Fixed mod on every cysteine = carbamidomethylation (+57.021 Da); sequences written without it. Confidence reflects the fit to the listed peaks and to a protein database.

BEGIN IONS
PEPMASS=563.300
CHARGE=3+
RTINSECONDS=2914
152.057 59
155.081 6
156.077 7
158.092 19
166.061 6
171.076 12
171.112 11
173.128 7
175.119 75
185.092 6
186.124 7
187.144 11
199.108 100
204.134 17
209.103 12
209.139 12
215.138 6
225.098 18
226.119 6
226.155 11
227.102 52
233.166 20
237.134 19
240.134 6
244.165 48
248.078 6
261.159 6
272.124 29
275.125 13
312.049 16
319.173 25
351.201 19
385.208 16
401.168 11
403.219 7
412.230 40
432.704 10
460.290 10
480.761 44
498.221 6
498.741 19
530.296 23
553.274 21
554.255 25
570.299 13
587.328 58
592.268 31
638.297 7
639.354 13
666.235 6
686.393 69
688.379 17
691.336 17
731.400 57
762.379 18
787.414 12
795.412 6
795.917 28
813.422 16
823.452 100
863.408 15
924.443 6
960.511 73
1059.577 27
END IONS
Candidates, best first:
1. LRPSGQSSLAVSADGSR (90%)
Elemental formula: C68H118N24O26 | Theoretical neutral mass: 1686.8649 Da | Intensity explained: 15% | Bond coverage: 7 of 16 | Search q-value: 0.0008 | Observed mass: 1686.878 Da | Order not fixed by the main ion series: L1-Q6, S12-D14, G15-S16
Fragment annotation: y1-NH3 at 158.092 | y1 at 175.119 | y3 at 319.173 | y6 at 592.268 | b6 at 639.354 | y7 at 691.336 | y8 at 762.379 | b8-H2O at 795.412 | b8 at 813.422

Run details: Species in the dataset: Alteromonas macleodii and Ruegeria pomeroyi DSS-3. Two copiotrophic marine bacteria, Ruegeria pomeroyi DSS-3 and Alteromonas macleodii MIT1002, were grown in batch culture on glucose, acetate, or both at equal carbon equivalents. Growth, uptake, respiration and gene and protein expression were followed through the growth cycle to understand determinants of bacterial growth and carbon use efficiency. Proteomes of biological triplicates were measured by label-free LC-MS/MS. For digestion, trypsin was used. The data come from Orbitrap Fusion.